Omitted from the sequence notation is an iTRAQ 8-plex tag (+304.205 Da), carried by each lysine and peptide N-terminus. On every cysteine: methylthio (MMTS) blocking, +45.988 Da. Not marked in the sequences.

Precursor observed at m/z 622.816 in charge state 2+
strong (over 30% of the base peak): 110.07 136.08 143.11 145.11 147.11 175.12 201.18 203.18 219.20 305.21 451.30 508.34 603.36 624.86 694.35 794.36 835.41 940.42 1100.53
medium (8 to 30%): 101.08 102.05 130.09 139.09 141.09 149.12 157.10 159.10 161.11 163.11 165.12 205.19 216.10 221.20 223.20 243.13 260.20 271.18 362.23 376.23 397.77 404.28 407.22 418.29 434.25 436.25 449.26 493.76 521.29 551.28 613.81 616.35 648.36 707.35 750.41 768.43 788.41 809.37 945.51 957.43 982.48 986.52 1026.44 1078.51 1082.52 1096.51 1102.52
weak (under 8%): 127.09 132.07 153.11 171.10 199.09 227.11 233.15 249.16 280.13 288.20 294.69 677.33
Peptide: MDNEYLR (95%)
Modifications: only the fixed ones; Theoretical neutral mass: 1243.6174 Da; Bond coverage: 5 of 6; Precursor neutral mass: 1243.617 Da
What each peak is:
* 175.12 = y1
* 288.20 = y2
* 694.35 = y5
* 809.37 = y6
* 436.25 = b1
* 551.28 = b2
* 794.36 = b4
* 957.43 = b5
* 271.18 = y2-NH3
* 677.33 = y5-NH3
* 613.81 = p-H2O^2
* 102.05 = E immonium
* 136.08 = Y immonium
* 305.21 = intact tag

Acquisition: Organisms in this study: Lupinus albus and Lupinus mutabilis. Sample conditions: material: embryonic axes; time: 96 h in vitro culture; medium: Heller medium. Proteins were subjected to digestion with trypsin. The mass spectrometer was Q Exactive.